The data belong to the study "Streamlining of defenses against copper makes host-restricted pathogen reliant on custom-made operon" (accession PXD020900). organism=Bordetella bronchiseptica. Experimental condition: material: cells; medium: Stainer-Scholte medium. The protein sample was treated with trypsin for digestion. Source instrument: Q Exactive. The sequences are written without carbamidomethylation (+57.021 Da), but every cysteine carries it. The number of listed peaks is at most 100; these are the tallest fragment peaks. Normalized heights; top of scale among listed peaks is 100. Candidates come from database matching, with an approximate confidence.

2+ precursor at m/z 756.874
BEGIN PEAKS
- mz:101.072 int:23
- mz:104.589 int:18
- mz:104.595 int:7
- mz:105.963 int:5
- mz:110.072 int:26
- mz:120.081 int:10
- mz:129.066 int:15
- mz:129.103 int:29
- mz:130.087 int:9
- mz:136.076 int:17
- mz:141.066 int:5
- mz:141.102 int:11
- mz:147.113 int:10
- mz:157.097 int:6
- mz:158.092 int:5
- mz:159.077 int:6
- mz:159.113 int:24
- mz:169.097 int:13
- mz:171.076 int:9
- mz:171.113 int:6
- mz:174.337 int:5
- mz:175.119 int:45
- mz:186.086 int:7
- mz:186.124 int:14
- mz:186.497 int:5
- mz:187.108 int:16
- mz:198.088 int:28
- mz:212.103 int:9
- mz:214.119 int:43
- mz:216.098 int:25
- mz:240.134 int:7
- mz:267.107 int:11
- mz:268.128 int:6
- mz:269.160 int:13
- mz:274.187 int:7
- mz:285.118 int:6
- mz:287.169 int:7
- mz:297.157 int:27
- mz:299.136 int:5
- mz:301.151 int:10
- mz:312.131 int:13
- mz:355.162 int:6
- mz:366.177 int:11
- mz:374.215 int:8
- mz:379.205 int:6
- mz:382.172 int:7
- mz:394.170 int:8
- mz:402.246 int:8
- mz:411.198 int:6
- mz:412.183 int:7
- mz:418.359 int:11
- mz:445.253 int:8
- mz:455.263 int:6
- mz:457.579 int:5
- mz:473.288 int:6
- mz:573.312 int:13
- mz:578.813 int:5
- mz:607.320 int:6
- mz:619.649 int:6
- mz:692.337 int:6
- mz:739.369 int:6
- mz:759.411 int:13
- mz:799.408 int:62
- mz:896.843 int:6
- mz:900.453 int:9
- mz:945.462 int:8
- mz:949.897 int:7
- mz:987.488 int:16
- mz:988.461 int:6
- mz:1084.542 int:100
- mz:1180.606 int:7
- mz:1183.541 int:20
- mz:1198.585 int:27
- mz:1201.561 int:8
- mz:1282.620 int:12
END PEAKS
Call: GASVNPSTPEQAAQR (prob. 0.99)
Modifications: none
Matched intensity: 57%
Source protein: Tripartite tricarboxylate transporter family receptor (L490_0789, A0ABR4RGS2)
Protein's organism: Bordetella bronchiseptica
Order not fixed by the main ion series: G1-A2, P9-E10, A13-Q14
Identified fragments: 175.119 -> y1 +R, 374.215 -> y3 +AQ, 445.253 -> y4 +A, 573.312 -> y5 +Q, 799.408 -> y7 +PE, 900.453 -> y8 +T, 987.488 -> y9 +S, 1084.542 -> y10 +P, 1198.585 -> y11 +N, 129.066 -> b2 +GA, 216.098 -> b3 +S, 158.092 -> y1-NH3, 198.088 -> b3-H2O, 297.157 -> b4-H2O, 411.198 -> b5-H2O, 412.183 -> b5-NH3, 101.072 -> a2, 141.066 -> int(AS-H2O), 159.077 -> int(AS), 159.113 -> int(SV-CO), 169.097 -> int(SV-H2O), 186.124 -> int(VN-CO), 187.108 -> int(SV), 212.103 -> int(NP), 214.119 -> int(VN), 299.136 -> int(NPS), 301.151 -> int(SVN), 355.162 -> int(PEQ)